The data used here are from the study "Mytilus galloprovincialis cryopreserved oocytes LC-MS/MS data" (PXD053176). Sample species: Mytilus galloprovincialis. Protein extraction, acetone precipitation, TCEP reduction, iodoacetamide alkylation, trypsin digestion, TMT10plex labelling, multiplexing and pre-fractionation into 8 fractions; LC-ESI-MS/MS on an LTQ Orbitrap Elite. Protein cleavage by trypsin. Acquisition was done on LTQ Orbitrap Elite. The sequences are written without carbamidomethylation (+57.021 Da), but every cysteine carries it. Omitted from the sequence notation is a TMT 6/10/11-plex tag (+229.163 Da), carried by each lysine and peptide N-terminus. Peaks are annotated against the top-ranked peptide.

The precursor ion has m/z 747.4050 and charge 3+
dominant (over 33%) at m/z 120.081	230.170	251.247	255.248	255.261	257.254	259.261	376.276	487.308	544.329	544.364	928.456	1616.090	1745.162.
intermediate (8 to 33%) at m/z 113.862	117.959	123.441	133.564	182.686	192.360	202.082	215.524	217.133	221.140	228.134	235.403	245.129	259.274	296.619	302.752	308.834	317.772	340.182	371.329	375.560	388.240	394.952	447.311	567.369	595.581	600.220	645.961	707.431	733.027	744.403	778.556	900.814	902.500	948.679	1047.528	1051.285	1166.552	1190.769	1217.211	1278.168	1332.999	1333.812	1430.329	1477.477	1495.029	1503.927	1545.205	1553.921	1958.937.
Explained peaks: 376.276 (y1); 447.311 (y2); 544.364 (y3); 707.431 (y4); 388.240 (b2); 487.308 (b3); 544.329 (b4); 928.456 (b8); 120.081 (F immonium); 230.170 (cleaved tag)
ID: GTVGPDGDFLTPFYPAK
Certainty: near certain, 99%
Precursor mass error: +0.0 ppm | Share of listed intensity explained: 27% | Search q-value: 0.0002 | Source protein: Glutamate carboxypeptidase 2 (MGAL_10B071643, A0A8B6F005) | Residues: 312-328 | Protein's organism: Mytilus galloprovincialis | Measured neutral mass: 2239.193 Da